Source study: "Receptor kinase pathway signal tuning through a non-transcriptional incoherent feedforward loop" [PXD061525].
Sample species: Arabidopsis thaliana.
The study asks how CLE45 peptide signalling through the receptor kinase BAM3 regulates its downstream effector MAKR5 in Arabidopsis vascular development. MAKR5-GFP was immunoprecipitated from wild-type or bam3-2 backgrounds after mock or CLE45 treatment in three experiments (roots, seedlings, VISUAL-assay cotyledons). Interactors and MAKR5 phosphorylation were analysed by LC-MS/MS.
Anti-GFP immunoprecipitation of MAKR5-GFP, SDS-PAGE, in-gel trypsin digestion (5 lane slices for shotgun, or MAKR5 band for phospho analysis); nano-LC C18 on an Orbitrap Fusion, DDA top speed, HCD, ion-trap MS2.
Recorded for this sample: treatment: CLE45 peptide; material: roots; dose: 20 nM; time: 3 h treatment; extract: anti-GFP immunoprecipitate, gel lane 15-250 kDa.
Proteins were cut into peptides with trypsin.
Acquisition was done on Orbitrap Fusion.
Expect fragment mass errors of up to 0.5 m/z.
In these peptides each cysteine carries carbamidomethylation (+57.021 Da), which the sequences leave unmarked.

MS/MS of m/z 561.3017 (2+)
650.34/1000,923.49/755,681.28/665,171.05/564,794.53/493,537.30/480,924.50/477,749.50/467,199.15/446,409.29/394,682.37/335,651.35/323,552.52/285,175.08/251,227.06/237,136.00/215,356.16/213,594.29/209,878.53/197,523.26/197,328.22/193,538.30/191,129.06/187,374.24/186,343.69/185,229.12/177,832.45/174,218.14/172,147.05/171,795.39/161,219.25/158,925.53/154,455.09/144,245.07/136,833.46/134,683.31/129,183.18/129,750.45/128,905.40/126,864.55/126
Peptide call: VVEISAYANR - 99%
Elemental formula: C49H80N14O16
Precursor error: +1.0 ppm
Bond coverage: 7 of 9
Explained peaks:
- 923.49: y8
- 681.28: y6
- 171.05: a2
- 794.53: y7
- 924.50: y8 M+1
- 199.15: b2
- 682.37: y6 M+1
- 552.52: precursor-H2O++
- 175.08: y1
- 136.00: immonium Y
- 594.29: y5
- 523.26: y4
- 328.22: b3
- 795.39: y7 M+1
- 833.46: b8